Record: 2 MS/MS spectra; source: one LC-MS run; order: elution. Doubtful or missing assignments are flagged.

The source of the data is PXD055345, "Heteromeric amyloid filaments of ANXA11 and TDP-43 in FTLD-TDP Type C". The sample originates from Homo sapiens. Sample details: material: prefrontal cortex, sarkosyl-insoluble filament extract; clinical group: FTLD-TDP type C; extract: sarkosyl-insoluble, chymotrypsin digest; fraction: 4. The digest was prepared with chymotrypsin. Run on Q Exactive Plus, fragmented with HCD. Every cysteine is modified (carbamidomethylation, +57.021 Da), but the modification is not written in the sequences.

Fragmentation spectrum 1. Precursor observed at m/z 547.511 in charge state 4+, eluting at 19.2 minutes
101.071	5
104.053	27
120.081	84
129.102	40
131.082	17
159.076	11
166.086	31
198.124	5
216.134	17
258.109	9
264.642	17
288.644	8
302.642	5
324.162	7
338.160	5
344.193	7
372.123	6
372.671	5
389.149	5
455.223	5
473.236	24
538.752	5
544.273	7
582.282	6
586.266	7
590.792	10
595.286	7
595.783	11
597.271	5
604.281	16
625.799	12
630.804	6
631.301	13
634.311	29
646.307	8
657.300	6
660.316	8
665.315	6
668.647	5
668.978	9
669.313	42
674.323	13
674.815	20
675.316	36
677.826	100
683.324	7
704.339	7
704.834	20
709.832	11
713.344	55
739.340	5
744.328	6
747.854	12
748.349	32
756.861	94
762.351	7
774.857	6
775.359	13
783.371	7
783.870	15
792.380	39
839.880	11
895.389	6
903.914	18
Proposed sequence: SKQEMASASSSQR(+28.03)GRSGSGNF
ID confidence: weak
Close rivals: SKQEMASASSSQRGR(+28.03)SGSGNF, weak
Explained peaks (best match):
  101.071 imm Q
  104.053 imm M
  120.081 imm F
  131.082 AS-CO internal
  159.076 AS internal
  166.086 y(1)
  198.124 b(2)-H2O
  216.134 b(2)
  258.109 QE internal
  302.642 b(5)++
  338.160 b(6)++
  344.193 b(3)
  372.671 b(7)-H2O++
  389.149 QEM internal
  455.223 b(4)-H2O
  473.236 b(4)
  582.282 y(11)-NH3++
  586.266 b(5)-H2O
  590.792 y(11)++
  604.281 b(5)
  625.799 y(12)-NH3++
  634.311 y(12)++
  657.300 b(6)-H2O
  669.313 y(13)-NH3++
  675.316 b(6)
  677.826 y(13)++
  704.339 y(14)-H2O++
  704.834 y(14)-NH3++
  713.344 y(14)++
  744.328 b(7)-H2O
  747.854 y(15)-H2O++
  748.349 y(15)-NH3++
  756.861 y(15)++
  762.351 b(7)
  783.371 y(16)-H2O++
  783.870 y(16)-NH3++
  792.380 y(16)++

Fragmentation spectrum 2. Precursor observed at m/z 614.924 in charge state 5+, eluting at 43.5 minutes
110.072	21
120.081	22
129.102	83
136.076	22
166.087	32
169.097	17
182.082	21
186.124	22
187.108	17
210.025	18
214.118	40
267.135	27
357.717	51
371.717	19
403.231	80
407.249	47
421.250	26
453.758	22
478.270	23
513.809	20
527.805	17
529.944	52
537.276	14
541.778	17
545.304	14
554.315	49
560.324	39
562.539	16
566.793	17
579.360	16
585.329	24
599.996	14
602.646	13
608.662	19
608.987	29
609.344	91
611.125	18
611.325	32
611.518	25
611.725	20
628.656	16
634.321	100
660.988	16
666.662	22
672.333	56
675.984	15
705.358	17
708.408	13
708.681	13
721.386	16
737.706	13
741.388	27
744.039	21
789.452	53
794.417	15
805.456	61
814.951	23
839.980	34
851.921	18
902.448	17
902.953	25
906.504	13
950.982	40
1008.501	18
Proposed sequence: DVRKGSVVNVNPTN(+0.98)TRAHSETPEIRKY via the M+2 peak
ID confidence: strong
Matched intensity: 47% | Bonds covered: 13 of 26 | Residues the ladder does not order: D1-V7, T15-E20, I24-K26
Explained peaks:
  110.072 imm H
  136.076 imm Y
  182.082 y(1)
  186.124 KG internal
  187.108 a(2)
  214.118 VN internal
  371.717 b(7)++
  403.231 y(6)++
  421.250 b(8)++
  453.758 y(7)++
  478.270 b(9)++
  527.805 b(10)++
  529.944 y(13)+++
  579.360 y(4)
  611.125 prec-NH3^5
  611.325 prec-NH3^5 isotope
  634.321 y(16)+++
  672.333 y(17)+++
  705.358 y(18)+++
  708.408 y(5)
  741.388 b(14)++
  794.417 y(13)++
  805.456 y(6)
  851.921 y(14)++
  902.448 y(15)++
  902.953 y(15)++ isotope
  906.504 y(7)
  950.982 y(16)++